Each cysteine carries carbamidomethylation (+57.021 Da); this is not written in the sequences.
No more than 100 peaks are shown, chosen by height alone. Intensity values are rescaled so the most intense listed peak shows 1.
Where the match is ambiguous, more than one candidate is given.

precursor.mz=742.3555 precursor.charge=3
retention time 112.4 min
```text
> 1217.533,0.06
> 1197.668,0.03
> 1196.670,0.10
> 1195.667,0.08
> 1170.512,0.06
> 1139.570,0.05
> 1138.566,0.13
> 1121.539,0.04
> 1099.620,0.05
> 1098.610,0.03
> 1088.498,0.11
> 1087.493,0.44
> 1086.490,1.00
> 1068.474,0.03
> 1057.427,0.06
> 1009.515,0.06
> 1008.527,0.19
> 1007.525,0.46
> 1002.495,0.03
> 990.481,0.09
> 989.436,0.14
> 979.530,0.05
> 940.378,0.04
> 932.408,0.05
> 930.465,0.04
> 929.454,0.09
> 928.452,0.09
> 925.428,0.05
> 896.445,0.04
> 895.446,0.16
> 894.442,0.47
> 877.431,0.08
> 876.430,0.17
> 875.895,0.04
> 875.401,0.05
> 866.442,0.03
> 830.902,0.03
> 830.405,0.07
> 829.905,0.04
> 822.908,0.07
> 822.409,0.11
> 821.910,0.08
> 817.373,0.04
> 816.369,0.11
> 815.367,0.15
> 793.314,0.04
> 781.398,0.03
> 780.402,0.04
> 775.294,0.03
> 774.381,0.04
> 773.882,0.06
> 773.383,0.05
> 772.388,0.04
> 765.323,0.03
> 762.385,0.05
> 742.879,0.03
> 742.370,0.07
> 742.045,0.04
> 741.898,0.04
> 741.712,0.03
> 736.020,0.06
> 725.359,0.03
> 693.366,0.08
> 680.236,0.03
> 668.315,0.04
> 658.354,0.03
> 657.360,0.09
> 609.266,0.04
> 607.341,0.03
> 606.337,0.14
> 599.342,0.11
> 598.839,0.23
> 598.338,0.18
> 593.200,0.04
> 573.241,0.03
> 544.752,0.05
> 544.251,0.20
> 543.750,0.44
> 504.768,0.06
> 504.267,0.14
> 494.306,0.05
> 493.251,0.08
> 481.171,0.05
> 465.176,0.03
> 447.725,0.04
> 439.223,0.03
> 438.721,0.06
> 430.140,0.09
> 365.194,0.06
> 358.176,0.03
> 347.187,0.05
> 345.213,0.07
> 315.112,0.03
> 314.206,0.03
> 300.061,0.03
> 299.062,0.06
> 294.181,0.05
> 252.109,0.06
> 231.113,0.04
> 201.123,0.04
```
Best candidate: NHIQLSSNLMPGCDYSLFK as its M+1 isotope
Certainty: 0.90
PTMs: only the fixed ones; Molecular formula: C97H150N26O30S2; Matched intensity: 64%; Bond coverage: 13 of 18; Taxon: Homo sapiens; Measured neutral mass: 2224.045 Da (M+1 peak); Order not fixed by the main ion series: N1-H2, G12-C13, Y15-L17, F18-K19
Ions assigned:
m/z 201.123: LS internal
m/z 252.109: b2
m/z 294.181: y2
m/z 315.112: PGC internal
m/z 347.187: b6(2+)
m/z 365.194: b3
m/z 430.140: PGCD internal
m/z 438.721: b8-H2O(2+)
m/z 439.223: b8-H2O(2+) 13C
m/z 447.725: b8(2+)
m/z 493.251: b4
m/z 504.267: b9(2+)
m/z 504.768: b9(2+) 13C
m/z 543.750: y9(2+)
m/z 544.251: y9(2+) 13C
m/z 544.752: y9(2+) 13C2
m/z 593.200: PGCDY internal
m/z 606.337: b5
m/z 607.341: b5 13C
m/z 609.266: y10(2+)
m/z 657.360: y5
m/z 680.236: PGCDYS internal
m/z 693.366: b6
m/z 736.020: p-H2O(3+)
m/z 762.385: b7-H2O
m/z 772.388: y6
m/z 780.402: b7
m/z 781.398: b7 13C
m/z 866.442: a8
m/z 876.430: b8-H2O
m/z 877.431: b8-H2O 13C
m/z 894.442: b8
m/z 895.446: b8 13C
m/z 896.445: b8 13C2
m/z 979.530: a9
m/z 989.436: y8
m/z 1007.525: b9
m/z 1008.527: b9 13C
m/z 1068.474: y9-H2O
m/z 1086.490: y9
m/z 1087.493: y9 13C
m/z 1088.498: y9 13C2
m/z 1121.539: b10-NH3
m/z 1138.566: b10
m/z 1139.570: b10 13C
m/z 1217.533: y10

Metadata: The sample was obtained from Homo sapiens. The sample: run type: fraction series; material: cell lysate tryptic digest; method: 2D SCX-RP UHPLC-MS/MS, long gradients; fraction: SCX 100 mM salt step. How were the ions fragmented? By HCD.